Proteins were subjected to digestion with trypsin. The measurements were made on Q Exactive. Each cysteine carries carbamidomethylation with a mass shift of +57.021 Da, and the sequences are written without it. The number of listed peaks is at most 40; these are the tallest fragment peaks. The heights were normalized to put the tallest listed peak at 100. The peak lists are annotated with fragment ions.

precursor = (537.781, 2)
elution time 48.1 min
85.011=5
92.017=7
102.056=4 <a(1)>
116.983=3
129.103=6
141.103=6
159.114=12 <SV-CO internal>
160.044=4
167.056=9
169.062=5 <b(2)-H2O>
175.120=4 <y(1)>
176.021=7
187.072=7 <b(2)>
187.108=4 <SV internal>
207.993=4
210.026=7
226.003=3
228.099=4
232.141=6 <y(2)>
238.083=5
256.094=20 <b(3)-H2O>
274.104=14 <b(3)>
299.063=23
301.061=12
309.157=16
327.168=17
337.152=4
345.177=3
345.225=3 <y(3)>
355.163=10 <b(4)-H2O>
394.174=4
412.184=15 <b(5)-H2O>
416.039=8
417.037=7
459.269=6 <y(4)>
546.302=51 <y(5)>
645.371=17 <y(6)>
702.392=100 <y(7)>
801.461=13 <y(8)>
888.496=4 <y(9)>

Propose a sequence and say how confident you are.
1) EGSVGVSNLGR 0.99

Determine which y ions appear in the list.
y1, y2, y3, y4, y5, y6, y7, y8 and y9.

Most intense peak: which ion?
m/z 702.392 = y(7); the last 7 residues (GVSNLGR), charge 1+.